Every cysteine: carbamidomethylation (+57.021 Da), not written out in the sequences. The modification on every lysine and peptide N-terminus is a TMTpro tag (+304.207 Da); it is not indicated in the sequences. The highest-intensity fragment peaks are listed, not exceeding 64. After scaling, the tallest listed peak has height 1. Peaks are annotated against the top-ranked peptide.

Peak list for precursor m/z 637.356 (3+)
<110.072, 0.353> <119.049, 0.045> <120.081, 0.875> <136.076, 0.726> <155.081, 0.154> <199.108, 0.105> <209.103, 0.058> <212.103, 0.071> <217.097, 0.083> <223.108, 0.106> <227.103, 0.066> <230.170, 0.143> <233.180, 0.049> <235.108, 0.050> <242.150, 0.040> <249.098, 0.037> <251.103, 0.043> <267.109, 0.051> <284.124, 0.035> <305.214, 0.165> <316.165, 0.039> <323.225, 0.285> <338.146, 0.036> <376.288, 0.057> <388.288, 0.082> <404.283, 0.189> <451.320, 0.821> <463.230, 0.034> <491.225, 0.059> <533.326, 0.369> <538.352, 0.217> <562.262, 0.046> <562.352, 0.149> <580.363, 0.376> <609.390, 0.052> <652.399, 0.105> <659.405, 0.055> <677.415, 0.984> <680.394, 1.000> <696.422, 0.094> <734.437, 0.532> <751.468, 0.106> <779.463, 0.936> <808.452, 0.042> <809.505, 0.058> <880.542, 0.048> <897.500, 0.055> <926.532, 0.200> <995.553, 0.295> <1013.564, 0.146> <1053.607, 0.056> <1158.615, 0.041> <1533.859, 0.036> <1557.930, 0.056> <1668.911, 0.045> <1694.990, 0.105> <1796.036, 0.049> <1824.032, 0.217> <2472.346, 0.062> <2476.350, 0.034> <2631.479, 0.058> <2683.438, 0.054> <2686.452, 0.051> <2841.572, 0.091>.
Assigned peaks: 680.394 (b3); 677.415 (y3); 779.463 (b4); 120.081 (imm(F)); 451.320 (y1); 136.076 (imm(Y)); 734.437 (y4); 580.363 (y2); 533.326 (b2); 995.553 (b6-18); 926.532 (b5); 404.283 (b1); 305.214 (intact tag); 155.081 (int GP); 562.352 (y2-18); 1013.564 (b6); 223.108 (int SY-28); 751.468 (a4); 652.399 (a3); 199.108 (int PE-28); 217.097 (int FS-18); 227.103 (int PE); 376.288 (a1); 897.500 (y5); 659.405 (y3-18); 235.108 (int FS); 251.103 (int SY); 1158.615 (b7-18); 284.124 (int GPE)
Best candidate: VEFVFSYGPEK, probability 99%
PTMs: only the fixed ones; Cleavages seen: 10 of 10; Order taken from the database: none

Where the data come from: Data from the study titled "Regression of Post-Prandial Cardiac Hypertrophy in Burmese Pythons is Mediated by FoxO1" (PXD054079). The sample originates from Python bivittatus. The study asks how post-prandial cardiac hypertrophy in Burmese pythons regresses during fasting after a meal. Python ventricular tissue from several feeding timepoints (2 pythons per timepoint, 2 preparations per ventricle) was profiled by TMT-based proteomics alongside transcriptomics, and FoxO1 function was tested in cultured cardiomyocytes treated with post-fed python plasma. Enzyme: trypsin. Instrument | Q Exactive HF-X. Where isotope peaks gave a fragment's charge, it was converted to its singly charged m/z.